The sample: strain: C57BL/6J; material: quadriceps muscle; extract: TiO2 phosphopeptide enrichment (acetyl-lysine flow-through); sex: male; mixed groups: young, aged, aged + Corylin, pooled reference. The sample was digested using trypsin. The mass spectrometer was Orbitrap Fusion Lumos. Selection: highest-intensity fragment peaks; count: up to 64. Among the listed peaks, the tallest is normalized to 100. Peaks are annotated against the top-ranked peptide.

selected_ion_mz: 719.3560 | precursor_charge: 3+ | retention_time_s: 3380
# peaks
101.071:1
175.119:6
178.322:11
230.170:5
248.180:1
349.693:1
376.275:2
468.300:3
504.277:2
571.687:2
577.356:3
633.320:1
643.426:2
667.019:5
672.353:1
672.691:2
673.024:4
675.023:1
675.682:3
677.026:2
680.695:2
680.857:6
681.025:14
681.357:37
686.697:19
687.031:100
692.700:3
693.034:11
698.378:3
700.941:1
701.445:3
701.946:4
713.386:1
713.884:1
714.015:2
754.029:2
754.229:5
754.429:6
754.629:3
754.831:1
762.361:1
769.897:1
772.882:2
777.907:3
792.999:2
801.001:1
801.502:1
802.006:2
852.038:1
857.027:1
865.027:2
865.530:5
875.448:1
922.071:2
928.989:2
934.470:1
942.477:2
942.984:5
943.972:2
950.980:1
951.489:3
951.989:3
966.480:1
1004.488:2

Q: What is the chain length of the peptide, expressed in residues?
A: Number of residues: 15.

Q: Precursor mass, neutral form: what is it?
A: Result 2155.046 Da; calc: (m/z − 1.00728) × 3.

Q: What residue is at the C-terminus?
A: R (arginine).

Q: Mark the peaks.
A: y1 +R (175.119); y4 +ISE (504.277); y5 +E (633.320); y6 +E (762.361); y7 +L (875.448); y8 +E (1004.488); y11 2+ +LSR (680.857); y13-H3PO4 2+ (772.882); b4-H3PO4 (698.378); b4-H3PO4 2+ (349.693); b10-H3PO4 2+ (713.386); b11-H3PO4 2+ (777.907); b14-H3PO4 2+ (942.477); parent-H3PO4 3+ (686.697); immonium Q (101.071); intact tag (230.170); b10-H3PO4 2+ 13C (713.884)

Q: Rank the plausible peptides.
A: [TMT6plex]-QRS[Phospho]DLSRELEEISER, almost certain, 99%

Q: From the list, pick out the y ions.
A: y1, y4, y5, y6, y7, y8 and y11.

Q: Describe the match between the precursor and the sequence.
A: Taking 719.3564 as the calculated m/z, the error equals -0.5 ppm.

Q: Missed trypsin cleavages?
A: The sequence shows 2: after R2 and R7.